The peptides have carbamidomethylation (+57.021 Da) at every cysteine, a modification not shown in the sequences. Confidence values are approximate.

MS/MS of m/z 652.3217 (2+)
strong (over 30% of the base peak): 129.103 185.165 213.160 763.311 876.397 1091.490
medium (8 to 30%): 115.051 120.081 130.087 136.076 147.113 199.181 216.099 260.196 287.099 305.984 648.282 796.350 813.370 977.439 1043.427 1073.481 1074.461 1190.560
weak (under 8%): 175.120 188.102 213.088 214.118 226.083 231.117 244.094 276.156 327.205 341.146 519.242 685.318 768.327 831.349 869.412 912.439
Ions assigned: 185.165 is a(2); 1091.490 is y(9); 129.103 is y(1)-H2O; 763.311 is y(6); 213.160 is b(2); 876.397 is y(7); 147.113 is y(1); 977.439 is y(8); 1074.461 is y(9)-NH3; 130.087 is y(1)-NH3; 216.099 is int NT; 1073.481 is y(9)-H2O; 648.282 is y(5); 1190.560 is y(10); 244.094 is int EN; 519.242 is y(4); 327.205 is b(3); 214.118 is int VN; 226.083 is int EN-H2O; 276.156 is y(2); 188.102 is int NT-CO
Top candidate: IVNTLDENEEK (0.99)
Elemental formula: C54H90N14O23
Monoisotopic mass: 1302.6303 Da
Explained intensity: 69%
Protein: Oxidoreductase (CD630_16230, Q186H7)
Residues: 179-189
Protein's organism: Clostridioides difficile
Measured neutral mass: 1302.629 Da

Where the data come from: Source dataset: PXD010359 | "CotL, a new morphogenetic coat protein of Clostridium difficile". Species sampled: Clostridioides difficile 630. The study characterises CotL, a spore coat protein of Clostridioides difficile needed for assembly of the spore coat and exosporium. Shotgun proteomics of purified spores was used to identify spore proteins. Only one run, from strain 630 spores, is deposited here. Spore protein pellets in 8 M urea/100 mM NH4HCO3, sonicated, reduced (TCEP), alkylated (iodoacetamide), digested with Lys-C then trypsin, C18 desalted; nLC-1000 coupled to Q Exactive HF, DDA. Enzyme used for proteolysis: trypsin. How were the spectra acquired? On Q Exactive HF, using HCD.